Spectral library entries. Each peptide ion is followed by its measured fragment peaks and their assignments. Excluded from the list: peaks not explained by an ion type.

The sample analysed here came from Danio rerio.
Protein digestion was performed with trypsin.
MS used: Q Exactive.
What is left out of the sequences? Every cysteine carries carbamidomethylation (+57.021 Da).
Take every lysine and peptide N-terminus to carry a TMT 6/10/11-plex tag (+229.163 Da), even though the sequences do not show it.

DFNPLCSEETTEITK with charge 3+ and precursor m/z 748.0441
102.056 ... 849 (immonium E)
120.081 ... 442 (immonium F)
133.043 ... 916 (immonium C(cam))
230.170 ... 4712 (tag ion)
287.193 ... 293 (y3-NH3²⁺)
345.197 ... 1130 (b1)
376.275 ... 4652 (y1)
464.274 ... 321 (a2)
477.324 ... 5683 (y2)
492.265 ... 1617 (b2)
578.314 ... 1118 (a3)
588.299 ... 469 (b3-H2O)
590.408 ... 2903 (y3)
606.309 ... 10000 (b3)
703.361 ... 1417 (b4)
719.452 ... 1024 (y4)
788.452 ... 1043 (a5)
816.445 ... 2146 (b5)
820.496 ... 1100 (y5)
948.480 ... 1025 (a6)
976.474 ... 401 (b6)
977.473 ... 468 (b6 M+1)
1050.592 ... 312 (y7)
Estimated confidence: near certain, 99%

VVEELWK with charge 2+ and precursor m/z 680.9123
230.170 ... 10000 (tag ion)
301.244 ... 2137 (a1)
329.239 ... 2261 (b1)
376.276 ... 3904 (y1)
428.308 ... 504 (b2)
557.351 ... 2014 (b3)
562.356 ... 801 (y2)
675.437 ... 653 (y3)
686.391 ... 2838 (b4)
799.476 ... 1351 (b5)
804.481 ... 575 (y4)
1032.586 ... 499 (y6)
Estimated confidence: near certain, 99%